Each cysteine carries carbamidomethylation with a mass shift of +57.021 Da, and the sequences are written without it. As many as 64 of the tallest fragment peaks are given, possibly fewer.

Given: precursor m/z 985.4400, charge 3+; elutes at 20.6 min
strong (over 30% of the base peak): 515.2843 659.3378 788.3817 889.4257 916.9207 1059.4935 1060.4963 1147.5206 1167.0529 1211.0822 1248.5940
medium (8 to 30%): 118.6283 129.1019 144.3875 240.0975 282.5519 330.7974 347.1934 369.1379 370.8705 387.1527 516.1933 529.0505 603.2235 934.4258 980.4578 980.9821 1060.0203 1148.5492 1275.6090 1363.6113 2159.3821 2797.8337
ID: ESSTESSQSAKPVSGQDTSGNTEGSPAAEK isolated at M+1
Conf.: likely
Alternative assignments: ESSTESSQ(+0.98)SAKPVSGQDTSGNTEGSPAAEK, long shot
Precursor neutral mass: 2953.298 Da (M+1 peak)
Marked peaks for the leading candidate:
  129.1019 y1-H2O+
  347.1934 y3+
  387.1527 b4-H2O+
  515.2843 y5+
  516.1933 b5-H2O+
  603.2235 b6-H2O+
  659.3378 y7+
  788.3817 y8+
  889.4257 y9+
  980.4578 y20++
  1059.4935 y22++
  1060.4963 y11+
  1147.5206 y12+
  1167.0529 y24++
  1248.5940 y13+
  1363.6113 y14+

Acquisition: Sampled organism(s): Homo sapiens. Digest: trypsin. Fragmentation by HCD.